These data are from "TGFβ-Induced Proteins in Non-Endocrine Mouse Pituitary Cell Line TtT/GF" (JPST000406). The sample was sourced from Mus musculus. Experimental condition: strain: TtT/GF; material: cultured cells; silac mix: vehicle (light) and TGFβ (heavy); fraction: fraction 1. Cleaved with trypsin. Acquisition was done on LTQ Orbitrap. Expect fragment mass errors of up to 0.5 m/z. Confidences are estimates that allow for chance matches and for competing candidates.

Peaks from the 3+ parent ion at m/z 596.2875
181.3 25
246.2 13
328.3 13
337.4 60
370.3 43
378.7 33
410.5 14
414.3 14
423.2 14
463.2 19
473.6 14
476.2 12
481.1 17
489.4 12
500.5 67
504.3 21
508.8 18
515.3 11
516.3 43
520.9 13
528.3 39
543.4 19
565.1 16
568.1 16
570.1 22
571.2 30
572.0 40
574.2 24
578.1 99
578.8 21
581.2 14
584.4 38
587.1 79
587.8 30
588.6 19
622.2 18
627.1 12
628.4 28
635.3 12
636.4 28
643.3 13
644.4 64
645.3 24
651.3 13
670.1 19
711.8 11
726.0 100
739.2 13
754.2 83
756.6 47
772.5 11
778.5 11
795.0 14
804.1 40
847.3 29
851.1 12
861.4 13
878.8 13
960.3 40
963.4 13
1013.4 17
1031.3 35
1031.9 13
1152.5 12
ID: VDATEESDLAQQYGVR[+6.0201] (high, 99%)
Mods: a heavy SILAC label on R16 | Backbone bonds with an ion: 11 of 15 | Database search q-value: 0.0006 | Protein match: Protein disulfide-isomerase (P4hb, P09103) | Protein's organism: Mus musculus | Order not fixed by the main ion series: V1-E5
Peak labels: 181.3 (y1); 337.4 (y3); 378.7 (y6(2+)); 414.3 (y7(2+)); 481.1 (b9(2+)); 500.5 (y4); 516.3 (b5 or b10(2+)); 528.3 (y9(2+)); 572.0 (y10(2+)); 628.4 (y5); 636.4 (y11(2+)); 644.4 (b12(2+)); 726.0 (b13(2+)); 754.2 (b14(2+)); 756.6 (y6); 795.0 (b15-H2O(2+)); 804.1 (b15(2+)); 847.3 (b8)